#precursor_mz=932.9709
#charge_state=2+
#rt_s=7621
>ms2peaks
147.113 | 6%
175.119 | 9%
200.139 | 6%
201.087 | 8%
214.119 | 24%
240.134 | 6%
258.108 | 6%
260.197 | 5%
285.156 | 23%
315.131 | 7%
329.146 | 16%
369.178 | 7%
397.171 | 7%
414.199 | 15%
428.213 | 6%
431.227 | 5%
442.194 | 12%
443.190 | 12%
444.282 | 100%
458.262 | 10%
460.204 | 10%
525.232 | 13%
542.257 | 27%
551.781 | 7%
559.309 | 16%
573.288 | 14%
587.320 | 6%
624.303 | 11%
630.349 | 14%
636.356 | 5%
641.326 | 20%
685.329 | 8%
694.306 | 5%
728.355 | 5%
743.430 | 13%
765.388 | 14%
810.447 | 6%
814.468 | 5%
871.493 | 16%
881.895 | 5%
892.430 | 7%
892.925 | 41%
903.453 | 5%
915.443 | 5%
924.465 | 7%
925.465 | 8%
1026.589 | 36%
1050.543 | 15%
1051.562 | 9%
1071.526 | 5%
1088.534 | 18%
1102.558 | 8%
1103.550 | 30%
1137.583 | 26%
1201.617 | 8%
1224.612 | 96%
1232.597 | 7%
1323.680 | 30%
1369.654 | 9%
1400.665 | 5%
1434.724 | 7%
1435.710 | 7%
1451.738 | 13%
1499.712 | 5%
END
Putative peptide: unassigned

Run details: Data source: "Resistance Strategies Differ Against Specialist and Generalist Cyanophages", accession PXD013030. Sample details: organism: Synechococcus; treatment: cyanophage infection. The protein sample was treated with trypsin for digestion. Fragmentation was carried out by HCD, with Q Exactive as the instrument.